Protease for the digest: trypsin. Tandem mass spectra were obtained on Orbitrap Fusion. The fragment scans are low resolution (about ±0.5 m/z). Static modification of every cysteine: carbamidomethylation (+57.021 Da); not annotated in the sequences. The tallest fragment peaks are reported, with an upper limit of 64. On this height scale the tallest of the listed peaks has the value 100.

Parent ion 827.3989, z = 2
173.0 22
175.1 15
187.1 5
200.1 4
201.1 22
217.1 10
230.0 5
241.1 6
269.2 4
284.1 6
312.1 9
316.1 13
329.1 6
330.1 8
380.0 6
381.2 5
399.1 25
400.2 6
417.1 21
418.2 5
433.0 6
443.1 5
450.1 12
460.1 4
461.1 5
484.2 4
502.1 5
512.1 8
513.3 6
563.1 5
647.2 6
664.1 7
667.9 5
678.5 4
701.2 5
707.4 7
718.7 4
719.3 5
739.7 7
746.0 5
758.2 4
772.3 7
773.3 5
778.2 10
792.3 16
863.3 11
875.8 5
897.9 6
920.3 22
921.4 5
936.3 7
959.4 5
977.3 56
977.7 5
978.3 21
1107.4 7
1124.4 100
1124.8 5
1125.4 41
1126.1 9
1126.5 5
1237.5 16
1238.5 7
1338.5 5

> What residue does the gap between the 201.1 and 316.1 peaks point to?
The spacing of 115.0 matches aspartate (D), whose residue mass is 115.0.

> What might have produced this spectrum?
SLDTIFGGAQTICDR
Chance of being right: 99%

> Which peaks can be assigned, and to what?
175.1: y1, 450.1: y3, 563.1: y4, 664.1: y5, 792.3: y6, 863.3: y7, 920.3: y8, 977.3: y9, 1124.4: y10, 1237.5: y11, 1338.5: y12, 201.1: b2, 316.1: b3, 417.1: b4, 433.0: y3-17, 647.2: y5-17, 959.4: y9-18, 1107.4: y10-17, 399.1: b4-18, 512.1: b5-18, 173.0: a2, 502.1: a5, 400.2: b4-18 M+1, 418.2: b4 M+1, 921.4: y8 M+1, 1238.5: y11 M+1

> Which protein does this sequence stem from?
TRAP dicarboxylate transporter-DctP subunit (Tery_4421, Q10WG5), residues 49 to 63.

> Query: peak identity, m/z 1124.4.
m/z 1124.4, ion y10, the last 10 residues (FGGAQTICDR), charge 1+.

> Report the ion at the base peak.
m/z: 1124.4 | Ion: y10 | Description: the last 10 residues (FGGAQTICDR), charge 1+